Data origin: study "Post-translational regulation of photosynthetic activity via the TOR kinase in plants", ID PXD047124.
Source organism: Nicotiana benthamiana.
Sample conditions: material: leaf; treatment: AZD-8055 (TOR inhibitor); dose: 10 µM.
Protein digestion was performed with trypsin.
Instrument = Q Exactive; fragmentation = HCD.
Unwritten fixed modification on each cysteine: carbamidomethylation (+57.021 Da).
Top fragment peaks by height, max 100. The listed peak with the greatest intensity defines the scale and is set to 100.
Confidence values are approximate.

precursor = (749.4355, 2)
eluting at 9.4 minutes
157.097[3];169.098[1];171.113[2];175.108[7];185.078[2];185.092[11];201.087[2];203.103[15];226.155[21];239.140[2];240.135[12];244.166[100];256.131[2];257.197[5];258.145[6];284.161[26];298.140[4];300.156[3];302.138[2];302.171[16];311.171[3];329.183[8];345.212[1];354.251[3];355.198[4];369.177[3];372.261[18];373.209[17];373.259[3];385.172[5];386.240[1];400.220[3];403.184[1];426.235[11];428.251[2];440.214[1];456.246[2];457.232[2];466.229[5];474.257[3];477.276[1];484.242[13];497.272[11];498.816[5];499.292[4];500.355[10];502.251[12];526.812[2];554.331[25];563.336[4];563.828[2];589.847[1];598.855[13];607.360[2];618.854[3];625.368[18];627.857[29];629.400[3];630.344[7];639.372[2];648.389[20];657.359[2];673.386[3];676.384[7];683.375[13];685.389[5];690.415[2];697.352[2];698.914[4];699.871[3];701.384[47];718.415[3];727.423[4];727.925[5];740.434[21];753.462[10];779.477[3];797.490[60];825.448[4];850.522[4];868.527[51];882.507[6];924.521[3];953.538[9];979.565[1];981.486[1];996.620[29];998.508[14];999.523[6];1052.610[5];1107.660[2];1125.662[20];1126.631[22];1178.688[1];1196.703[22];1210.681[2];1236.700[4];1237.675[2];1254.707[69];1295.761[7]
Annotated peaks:
| m/z | ion |
|---|---|
| 244.166 | y2 +PK |
| 372.261 | y3 +K |
| 500.355 | y4 +K |
| 629.400 | y5 +E |
| 797.490 | y7 +PA |
| 868.527 | y8 +A |
| 996.620 | y9 +K |
| 498.816 | y9²⁺ |
| 1125.662 | y10 +E |
| 563.336 | y10²⁺ |
| 1196.703 | y11 +A |
| 598.855 | y11²⁺ |
| 1295.761 | y12 +V |
| 648.389 | y12²⁺ |
| 698.914 | y13²⁺ +T |
| 203.103 | b2 +TT |
| 302.171 | b3 +V |
| 373.209 | b4 +A |
| 502.251 | b5 +E |
| 630.344 | b6 +K |
| 701.384 | b7 +A |
| 998.508 | b10 +PAE |
| 1254.707 | b12 +KK |
| 627.857 | b12²⁺ |
| 676.384 | b13²⁺ +P |
| 226.155 | y2-H2O |
| 354.251 | y3-H2O |
| 779.477 | y7-H2O |
| 850.522 | y8-H2O |
| 1107.660 | y10-H2O |
| 554.331 | y10-H2O²⁺ |
| 1178.688 | y11-H2O |
| 589.847 | y11-H2O²⁺ |
| 185.092 | b2-H2O |
| 284.161 | b3-H2O |
| 355.198 | b4-H2O |
| 484.242 | b5-H2O |
| 683.375 | b7-H2O |
| 426.235 | b9-H2O²⁺ |
| 981.486 | b10-NH3 |
| 1236.700 | b12-H2O |
| 1237.675 | b12-NH3 |
| 618.854 | b12-H2O²⁺ |
| 175.108 | a2 |
| 345.212 | a4 |
| 474.257 | a5 |
| 673.386 | a7 |
| 740.434 | precursor-H2O²⁺ |
| 169.098 | internal-AP |
| 171.113 | internal-VA |
| 201.087 | internal-AE |
| 240.135 | internal-APA |
| 257.197 | internal-KK |
| 258.145 | internal-EK |
| 298.140 | internal-PAE |
| 300.156 | internal-VAE |
| 311.171 | internal-AEK-H2O |
| 329.183 | internal-AEK |
| 369.177 | internal-APAE |
| 386.240 | internal-EKK |
| 400.220 | internal-AEKA |
| 428.251 | internal-VAEK |
Top candidate: TTVAEKAPAEKKPK (prob. 0.99)
Modifications: none
Formula: C66H116N18O21
Calculated monoisotopic mass: 1496.8562 Da
Intensity explained: 84%
Bond coverage: 12 of 13
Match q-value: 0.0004
Source protein: Histone H2B (LOC104209940, A0A1U7UW69)
Location: 20-33
Precursor neutral mass: 1496.856 Da
Order taken from the database: P8-A9